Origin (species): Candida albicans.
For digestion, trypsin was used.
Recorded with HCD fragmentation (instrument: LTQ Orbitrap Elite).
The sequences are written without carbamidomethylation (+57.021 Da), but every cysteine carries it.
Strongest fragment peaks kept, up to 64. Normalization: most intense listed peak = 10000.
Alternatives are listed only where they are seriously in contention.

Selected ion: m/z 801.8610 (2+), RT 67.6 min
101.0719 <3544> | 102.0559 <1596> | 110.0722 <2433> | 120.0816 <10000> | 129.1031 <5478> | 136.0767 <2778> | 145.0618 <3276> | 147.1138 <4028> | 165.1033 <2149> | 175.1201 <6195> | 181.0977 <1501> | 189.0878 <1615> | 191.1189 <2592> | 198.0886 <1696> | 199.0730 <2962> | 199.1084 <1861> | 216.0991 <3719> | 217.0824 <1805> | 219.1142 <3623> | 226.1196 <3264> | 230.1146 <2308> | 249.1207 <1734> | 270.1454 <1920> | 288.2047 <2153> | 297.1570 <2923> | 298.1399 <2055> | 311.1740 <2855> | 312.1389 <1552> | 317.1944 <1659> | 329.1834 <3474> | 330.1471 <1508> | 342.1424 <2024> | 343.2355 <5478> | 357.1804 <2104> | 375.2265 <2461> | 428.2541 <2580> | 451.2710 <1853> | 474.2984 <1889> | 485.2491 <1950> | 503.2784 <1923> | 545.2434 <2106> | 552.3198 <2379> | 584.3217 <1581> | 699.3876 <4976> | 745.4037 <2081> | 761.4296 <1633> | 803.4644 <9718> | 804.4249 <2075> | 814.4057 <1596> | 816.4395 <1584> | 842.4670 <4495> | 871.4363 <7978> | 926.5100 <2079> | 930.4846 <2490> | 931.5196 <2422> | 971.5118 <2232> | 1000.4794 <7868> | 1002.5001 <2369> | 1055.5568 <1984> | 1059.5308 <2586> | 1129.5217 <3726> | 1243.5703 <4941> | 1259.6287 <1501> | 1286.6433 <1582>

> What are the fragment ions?
175.1201  y1
288.2047  y2
451.2710  y3
552.3198  y4
699.3876  y5
871.4363  y7
1000.4794  y8
1129.5217  y9
1243.5703  y10
145.0618  b2
342.1424  b4-H2O
101.0719  Q immonium
102.0559  E immonium
120.0816  F immonium
136.0767  Y immonium

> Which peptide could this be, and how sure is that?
{"SGSQNEEGDFTYLR": "99%"}

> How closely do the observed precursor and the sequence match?
Using the theoretical m/z of 801.8552, one obtains an error of +7.3 ppm.

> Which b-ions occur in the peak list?
b2.

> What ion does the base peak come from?
m/z 120.0816 = F immonium; the immonium ion of phenylalanine.

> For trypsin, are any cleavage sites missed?
No site was missed.